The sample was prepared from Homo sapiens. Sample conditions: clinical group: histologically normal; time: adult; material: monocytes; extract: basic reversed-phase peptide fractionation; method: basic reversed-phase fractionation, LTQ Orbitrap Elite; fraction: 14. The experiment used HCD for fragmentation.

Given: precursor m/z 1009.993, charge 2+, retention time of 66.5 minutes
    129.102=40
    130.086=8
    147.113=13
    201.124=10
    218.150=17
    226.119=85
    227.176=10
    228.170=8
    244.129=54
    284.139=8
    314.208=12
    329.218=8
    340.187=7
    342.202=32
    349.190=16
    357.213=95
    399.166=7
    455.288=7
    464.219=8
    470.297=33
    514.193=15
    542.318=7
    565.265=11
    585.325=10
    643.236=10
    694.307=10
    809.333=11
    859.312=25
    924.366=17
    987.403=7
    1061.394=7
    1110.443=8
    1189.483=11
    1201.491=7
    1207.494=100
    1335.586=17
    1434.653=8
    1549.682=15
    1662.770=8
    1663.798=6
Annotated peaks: [(129.10, "y1-H2O"), (130.09, "y1-NH3"), (147.11, "y1"), (201.12, "y2-NH3"), (218.15, "y2"), (226.12, "b2-H2O"), (227.18, "internal IL"), (228.17, "internal VK"), (244.13, "b2"), (284.14, "internal PW"), (329.22, "a3"), (342.20, "internal LLD"), (349.19, "y3"), (357.21, "b3"), (399.17, "internal PWD"), (455.29, "internal ILLD"), (464.22, "y4"), (470.30, "b4"), (514.19, "internal PWDD"), (565.27, "y5"), (585.33, "b5"), (643.24, "internal PWDDE"), (694.31, "y6"), (809.33, "y7"), (924.37, "y8"), (1110.44, "y9"), (1189.48, "y10-H2O"), (1207.49, "y10"), (1335.59, "y11"), (1434.65, "y12"), (1549.68, "y13"), (1662.77, "y14")]
Peptide: (carb)-SILLDVKPWDDETDMAK, probability 99%
Modified residues: carbamylation on the N-terminus
Chemical formula: C88H139N21O31S
Monoisotopic mass: 2017.9667 Da
Matched intensity: 90%
Bonds covered: 15 of 16
Protein: Elongation factor 1-beta (EEF1B2, P24534)
Residues: 141-157
Observed mass: 2017.971 Da